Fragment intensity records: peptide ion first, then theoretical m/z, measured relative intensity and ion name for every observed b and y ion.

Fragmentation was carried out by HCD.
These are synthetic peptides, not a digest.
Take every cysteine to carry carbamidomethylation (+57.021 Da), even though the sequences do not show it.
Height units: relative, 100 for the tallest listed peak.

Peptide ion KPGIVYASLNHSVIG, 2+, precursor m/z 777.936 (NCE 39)
189.123: 20 = y2+
226.155: 47 = b2+
283.176: 11 = b3+
396.261: 30 = b4+
495.329: 21 = b5+
512.283: 9 = y5+
590.827: 25 = b11++
634.343: 26 = b12++
658.392: 15 = b6+
729.429: 23 = b7+
816.461: 29 = b8+
826.442: 6 = y8+
897.479: 8 = y9+
929.545: 33 = b9+
1043.588: 100 = b10+

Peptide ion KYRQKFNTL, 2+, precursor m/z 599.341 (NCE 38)
132.102: 16 = y1+
233.150: 66 = y2+
352.714: 16 = b5++
426.248: 36 = b6++
448.267: 43 = b3+
483.269: 75 = b7++
494.261: 11 = y4+
533.793: 26 = b8++
576.325: 73 = b4+
704.420: 100 = b5+
851.489: 46 = b6+
906.516: 21 = y7+
965.532: 49 = b7+
1069.579: 36 = y8+

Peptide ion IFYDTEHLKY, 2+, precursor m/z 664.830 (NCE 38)
182.081: 57 = y1+
261.160: 100 = b2+
310.176: 84 = y2+
423.260: 34 = y3+
560.319: 85 = y4+
689.362: 13 = y5+
790.409: 47 = y6+
905.436: 90 = y7+
906.399: 78 = b7+
1068.500: 94 = y8+
1215.568: 33 = y9+